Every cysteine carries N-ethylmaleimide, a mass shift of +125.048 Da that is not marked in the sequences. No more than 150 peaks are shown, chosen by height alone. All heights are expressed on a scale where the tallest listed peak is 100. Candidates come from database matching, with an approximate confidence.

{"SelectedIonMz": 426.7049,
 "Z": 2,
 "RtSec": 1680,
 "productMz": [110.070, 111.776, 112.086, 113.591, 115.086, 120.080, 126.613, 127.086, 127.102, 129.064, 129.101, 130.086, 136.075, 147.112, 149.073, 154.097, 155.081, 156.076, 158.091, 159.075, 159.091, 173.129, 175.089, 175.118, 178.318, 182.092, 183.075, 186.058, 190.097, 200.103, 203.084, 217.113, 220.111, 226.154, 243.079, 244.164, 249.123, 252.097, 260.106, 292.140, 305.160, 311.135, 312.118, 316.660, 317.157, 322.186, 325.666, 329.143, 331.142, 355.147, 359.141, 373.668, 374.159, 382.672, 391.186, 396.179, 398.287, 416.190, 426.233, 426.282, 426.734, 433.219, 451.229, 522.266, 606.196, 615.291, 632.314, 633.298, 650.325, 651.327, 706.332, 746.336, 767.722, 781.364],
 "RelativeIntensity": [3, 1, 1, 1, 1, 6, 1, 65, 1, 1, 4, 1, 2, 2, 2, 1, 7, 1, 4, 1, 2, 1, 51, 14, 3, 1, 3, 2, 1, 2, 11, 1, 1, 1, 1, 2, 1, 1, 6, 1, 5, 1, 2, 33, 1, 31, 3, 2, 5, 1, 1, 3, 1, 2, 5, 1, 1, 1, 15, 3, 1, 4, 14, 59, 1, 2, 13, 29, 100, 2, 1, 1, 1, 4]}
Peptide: AMQAEFR [99%]
PTMs: none
Theoretical neutral mass: 851.3960 Da
Mass error: -0.9 ppm
Bonds covered: 6 of 6
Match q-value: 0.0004
Measured neutral mass: 851.395 Da
Termini: one end was not made by the enzyme
Peaks accounted for: imm. R-NH3 (112.086), imm. F (120.080), y1-NH3 (158.091), a2 (175.089), y1 (175.118), internal QA (200.103), b2 (203.084), internal MQ (260.106), y2-NH3 (305.160), internal QAE-H2O (311.135), y5-H2O++ (316.660), y2 (322.186), y5++ (325.666), internal QAE (329.143), b3 (331.142), y6-NH3++ (382.672), y6++ (391.186), y3-H2O (433.219), y3 (451.229), y4 (522.266), y5-H2O (632.314), y5-NH3 (633.298), y5 (650.325), y5 isotope (651.327), y6 (781.364)

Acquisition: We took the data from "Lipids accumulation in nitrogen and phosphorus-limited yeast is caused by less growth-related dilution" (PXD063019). The study's record names Yarrowia lipolytica and Rhodotorula toruloides. Recorded for this sample: strain: IFO0880; material: cells; method: label-free data-dependent acquisition, Orbitrap Fusion Lumos. The protease here was trypsin. Peptides were fragmented with HCD.